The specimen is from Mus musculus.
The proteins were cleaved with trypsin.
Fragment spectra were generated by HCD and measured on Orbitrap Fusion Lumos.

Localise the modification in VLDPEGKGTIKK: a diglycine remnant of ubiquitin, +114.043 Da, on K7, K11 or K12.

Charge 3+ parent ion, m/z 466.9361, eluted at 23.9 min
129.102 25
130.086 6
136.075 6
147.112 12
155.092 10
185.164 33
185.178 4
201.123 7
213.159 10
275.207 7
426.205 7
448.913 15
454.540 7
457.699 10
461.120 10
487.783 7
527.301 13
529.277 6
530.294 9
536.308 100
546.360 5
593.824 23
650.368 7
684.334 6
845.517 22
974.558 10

A modification at K7 accounts for y2 at 275.207 and y5 at 546.360, whereas one at K11 does not. With the modification on K7 there is a fit to y1 at 147.112, y2 at 275.207 and y5 at 546.360; with it on K12 there is not. Modification site K7, peptide VLDPEGK[GG]GTIKK.

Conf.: very strong, 99%
Explained peaks:
| m/z | ion |
|---|---|
| 129.102 | y1-H2O |
| 130.086 | y1-NH3 |
| 147.112 | y1 |
| 185.164 | a2 |
| 213.159 | b2 |
| 275.207 | y2 |
| 487.783 | y8^2+ |
| 527.301 | y9-H2O^2+ |
| 536.308 | y9^2+ |
| 546.360 | y5 |
| 593.824 | y10^2+ |
| 650.368 | y11^2+ |
| 845.517 | y7 |
| 974.558 | y8 |